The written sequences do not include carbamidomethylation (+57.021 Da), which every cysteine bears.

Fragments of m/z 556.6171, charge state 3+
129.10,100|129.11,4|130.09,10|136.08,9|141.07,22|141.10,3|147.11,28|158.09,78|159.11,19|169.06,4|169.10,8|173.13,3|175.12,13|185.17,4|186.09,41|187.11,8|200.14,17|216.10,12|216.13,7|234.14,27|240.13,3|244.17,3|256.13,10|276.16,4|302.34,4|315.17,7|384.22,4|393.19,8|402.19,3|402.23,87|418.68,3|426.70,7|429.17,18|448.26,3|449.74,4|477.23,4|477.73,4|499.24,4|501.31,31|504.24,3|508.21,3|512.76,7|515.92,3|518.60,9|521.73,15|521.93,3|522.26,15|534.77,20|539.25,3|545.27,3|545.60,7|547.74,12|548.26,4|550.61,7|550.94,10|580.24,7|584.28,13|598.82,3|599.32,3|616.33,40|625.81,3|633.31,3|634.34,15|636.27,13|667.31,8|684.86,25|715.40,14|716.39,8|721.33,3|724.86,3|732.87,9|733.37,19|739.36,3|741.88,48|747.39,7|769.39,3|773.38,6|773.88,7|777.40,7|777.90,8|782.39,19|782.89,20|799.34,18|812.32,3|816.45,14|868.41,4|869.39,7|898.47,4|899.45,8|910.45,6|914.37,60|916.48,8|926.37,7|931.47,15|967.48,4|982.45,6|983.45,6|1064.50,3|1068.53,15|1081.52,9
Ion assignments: {"129.10": "y1-H2O+", "130.09": "y1-NH3+", "141.10": "int PA-CO", "147.11": "y1+", "158.09": "a2+", "169.06": "b2-NH3+", "169.10": "int PA", "186.09": "b2+", "200.14": "int AK", "216.10": "int NT", "216.13": "y2-H2O+", "234.14": "y2+", "256.13": "int PAS", "384.22": "y4-H2O+", "402.23": "y4+", "426.70": "b8++", "477.23": "b9++", "477.73": "b9++ M+1", "501.31": "y5+", "518.60": "y15+++", "534.77": "y10++", "550.61": "prec-H2O+++", "550.94": "prec-NH3+++", "584.28": "b11++", "598.82": "y11++", "599.32": "y11++ M+1", "616.33": "y6+", "634.34": "y12++", "684.86": "y13++", "715.40": "y7+", "732.87": "y14-H2O++", "733.37": "y14-NH3++", "741.88": "y14++", "777.40": "y15++", "777.90": "y15++ M+1", "816.45": "y8+", "931.47": "y9+", "1068.53": "y10+"}
Likeliest peptide: NANTAKHDTVDVPASK (near certain)
Backbone bonds with an ion: 14 of 15
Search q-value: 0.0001
Residues whose order the peaks leave open: P13-A14

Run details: The proteins had been digested by trypsin.